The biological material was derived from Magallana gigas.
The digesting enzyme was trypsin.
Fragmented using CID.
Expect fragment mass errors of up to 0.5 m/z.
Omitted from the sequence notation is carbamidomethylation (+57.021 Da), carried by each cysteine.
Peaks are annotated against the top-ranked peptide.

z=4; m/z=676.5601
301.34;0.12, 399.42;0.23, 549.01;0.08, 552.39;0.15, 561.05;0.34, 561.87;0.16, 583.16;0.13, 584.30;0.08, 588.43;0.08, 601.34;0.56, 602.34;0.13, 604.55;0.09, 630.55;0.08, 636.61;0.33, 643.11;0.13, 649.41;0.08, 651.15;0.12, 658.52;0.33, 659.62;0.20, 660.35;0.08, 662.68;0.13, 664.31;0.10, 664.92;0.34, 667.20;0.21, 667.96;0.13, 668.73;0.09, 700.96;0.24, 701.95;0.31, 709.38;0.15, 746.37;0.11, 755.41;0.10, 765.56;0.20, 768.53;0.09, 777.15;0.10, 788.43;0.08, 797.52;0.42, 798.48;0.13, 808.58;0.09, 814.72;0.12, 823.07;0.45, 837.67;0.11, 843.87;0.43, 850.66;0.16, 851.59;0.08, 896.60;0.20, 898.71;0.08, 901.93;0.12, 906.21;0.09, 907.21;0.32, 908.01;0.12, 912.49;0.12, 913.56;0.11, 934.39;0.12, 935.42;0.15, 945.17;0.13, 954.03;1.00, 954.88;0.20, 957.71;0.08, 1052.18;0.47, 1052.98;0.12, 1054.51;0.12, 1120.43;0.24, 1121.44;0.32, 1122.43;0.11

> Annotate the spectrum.
601.34	y5
301.34	y5(2+)
797.52	y7 +PV
399.42	y7(2+)
912.49	y8 +D
701.95	y12(2+)
768.53	y20(3+)
651.15	b11(2+)
700.96	b12(2+) +V
765.56	b13(2+) +E
823.07	b14(2+) +D
896.60	b15(2+) +F
954.03	b16(2+) +D
636.61	b16(3+)
1052.18	b18(2+) +PV
843.87	b22(3+)
602.34	y5 isotope
798.48	y7 isotope

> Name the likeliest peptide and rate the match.
ERDKDPNADMEVEDFDPVPEISR (confidence 0.99)

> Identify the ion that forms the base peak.
m/z 954.03 is identified as b16(2+), representing the first 16 residues (ERDKDPNADMEVEDFD), charge 2+.